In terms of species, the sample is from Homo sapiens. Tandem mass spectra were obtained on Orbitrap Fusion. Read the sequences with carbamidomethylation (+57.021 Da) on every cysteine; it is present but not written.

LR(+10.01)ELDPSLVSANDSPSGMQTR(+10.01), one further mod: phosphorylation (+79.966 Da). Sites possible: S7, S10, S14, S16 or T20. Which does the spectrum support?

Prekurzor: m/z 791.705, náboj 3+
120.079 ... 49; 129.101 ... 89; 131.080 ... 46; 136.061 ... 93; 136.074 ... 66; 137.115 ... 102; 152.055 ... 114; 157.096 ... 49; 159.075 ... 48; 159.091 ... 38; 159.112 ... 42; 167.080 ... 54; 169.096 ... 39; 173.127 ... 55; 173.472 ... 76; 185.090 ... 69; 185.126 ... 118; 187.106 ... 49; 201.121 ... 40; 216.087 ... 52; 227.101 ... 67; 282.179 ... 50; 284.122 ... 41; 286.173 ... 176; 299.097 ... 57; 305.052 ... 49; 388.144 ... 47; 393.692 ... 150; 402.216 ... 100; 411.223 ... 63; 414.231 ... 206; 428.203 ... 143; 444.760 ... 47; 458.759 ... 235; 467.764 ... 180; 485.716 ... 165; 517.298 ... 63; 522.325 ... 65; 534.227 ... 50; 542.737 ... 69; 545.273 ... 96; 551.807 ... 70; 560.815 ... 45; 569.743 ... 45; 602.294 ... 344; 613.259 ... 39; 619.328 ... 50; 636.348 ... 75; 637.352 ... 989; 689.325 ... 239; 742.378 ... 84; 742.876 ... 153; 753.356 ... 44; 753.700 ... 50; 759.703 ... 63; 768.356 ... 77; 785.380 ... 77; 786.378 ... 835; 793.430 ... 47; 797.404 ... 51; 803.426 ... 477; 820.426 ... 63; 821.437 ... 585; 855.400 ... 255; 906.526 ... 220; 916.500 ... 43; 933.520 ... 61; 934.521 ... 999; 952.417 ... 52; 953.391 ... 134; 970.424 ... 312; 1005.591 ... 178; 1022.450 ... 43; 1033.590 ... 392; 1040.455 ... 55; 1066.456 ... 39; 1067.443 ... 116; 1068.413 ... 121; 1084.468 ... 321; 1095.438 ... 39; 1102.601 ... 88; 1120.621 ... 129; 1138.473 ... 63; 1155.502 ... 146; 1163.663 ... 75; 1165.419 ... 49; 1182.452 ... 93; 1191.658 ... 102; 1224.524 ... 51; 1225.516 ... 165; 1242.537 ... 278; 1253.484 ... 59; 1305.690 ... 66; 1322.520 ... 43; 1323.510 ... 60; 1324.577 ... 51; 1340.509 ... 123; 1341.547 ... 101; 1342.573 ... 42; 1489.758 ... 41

It is S14, and not S16, that fits y7++ at 393.692, y6 at 689.325 and y7 at 786.378. The evidence from y9 at 1068.413, b10 at 1120.621 and b11 at 1191.658 fits S14 and not S10. The site that agrees with y5 at 602.294, y6 at 689.325 and y7 at 786.378 is S14 and not T20. The modified residue is S14: LR(+10.01)ELDPSLVSANDS(+79.97)PSGMQTR(+10.01).

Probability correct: 99%
Interpreted peaks: SA-CO internal at 131.08, PS-CO internal at 157.10, SA internal at 159.08, VS-CO internal at 159.11, PS-H2O internal at 167.08, VS-H2O internal at 169.10, SL-CO internal at 173.13, PS internal at 185.09, y1 at 185.13, VS internal at 187.11, SL internal at 201.12, y2 at 286.17, SAND internal at 388.14, y7++ at 393.69, b7-H2O++ at 402.22, b7++ at 411.22, y3 at 414.23, y8-H3PO4++ at 428.20, b8-H2O++ at 458.76, b8++ at 467.76, y9-H3PO4++ at 485.72, b9++ at 517.30, b4 at 522.33, y10-H3PO4++ at 542.74, y4 at 545.27, b10-H2O++ at 551.81, b10++ at 560.82, y5 at 602.29, b5 at 637.35, y6 at 689.33, y7 at 786.38, b7-H2O at 803.43, b7 at 821.44, y8-H3PO4 at 855.40, a8 at 906.53, b8 at 934.52, y9-H3PO4 at 970.42, a9 at 1005.59, b9 at 1033.59, y9 at 1068.41, y10-H3PO4 at 1084.47, b10-H2O at 1102.60, b10 at 1120.62, y11-H3PO4 at 1155.50, a11 at 1163.66, y10-NH3 at 1165.42, y10 at 1182.45, b11 at 1191.66, y12-H3PO4 at 1242.54, y11 at 1253.48, b12 at 1305.69, y12 at 1340.51, b14-H3PO4 at 1489.76